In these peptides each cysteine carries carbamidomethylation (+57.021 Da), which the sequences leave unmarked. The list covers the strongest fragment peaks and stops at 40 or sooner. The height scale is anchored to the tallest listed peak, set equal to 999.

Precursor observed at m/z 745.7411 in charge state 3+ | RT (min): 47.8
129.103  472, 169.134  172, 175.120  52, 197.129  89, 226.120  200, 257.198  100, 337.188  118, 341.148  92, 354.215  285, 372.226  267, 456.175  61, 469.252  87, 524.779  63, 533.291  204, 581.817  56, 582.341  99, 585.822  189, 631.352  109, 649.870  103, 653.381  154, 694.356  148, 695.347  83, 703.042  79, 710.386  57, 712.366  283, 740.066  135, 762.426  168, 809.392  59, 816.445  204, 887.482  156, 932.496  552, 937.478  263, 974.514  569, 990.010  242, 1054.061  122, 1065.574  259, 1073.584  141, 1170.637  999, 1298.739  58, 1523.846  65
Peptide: KKDPNEPQKPVSAYALFFR (almost certain)
Formula: C104H159N27O28 | Monoisotopic mass: 2234.1848 Da | Share of listed intensity explained: 95% | Bonds covered: 13 of 18 | Measured neutral mass: 2234.201 Da | Order not fixed by the main ion series: P4-E6, P7-Q8, L16-F18
Interpreted peaks:
129.103  472 <b2++>, 169.134  172 <internal PV-CO>, 175.120  52 <y1>, 197.129  89 <internal PV>, 226.120  200 <internal PQ>, 257.198  100 <b2>, 337.188  118 <n/a>, 341.148  92 <internal PNE>, 354.215  285 <b3-H2O>, 372.226  267 <b3>, 456.175  61 <internal DPNE>, 469.252  87 <n/a>, 524.779  63 <b9-NH3++>, 533.291  204 <b9++>, 581.817  56 <b10++>, 582.341  99 <y4>, 585.822  189 <y10++>, 631.352  109 <b11++>, 649.870  103 <y11++>, 653.381  154 <y5>, 694.356  148 <b6-H2O>, 695.347  83 <n/a>, 703.042  79 <y18+++>, 710.386  57 <b13++>, 712.366  283 <b6>, 740.066  135 <precursor-NH3+++>, 762.426  168 <y13++>, 809.392  59 <n/a>, 816.445  204 <y6>, 887.482  156 <y7>, 932.496  552 <y16++>, 937.478  263 <b8>, 974.514  569 <y8>, 990.010  242 <y17++>, 1054.061  122 <y18++>, 1065.574  259 <b9>, 1073.584  141 <y9>, 1170.637  999 <y10>, 1298.739  58 <y11>, 1523.846  65 <y13>

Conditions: The analysed material came from Homo sapiens. Digested with trypsin. Fragment ions were generated by HCD.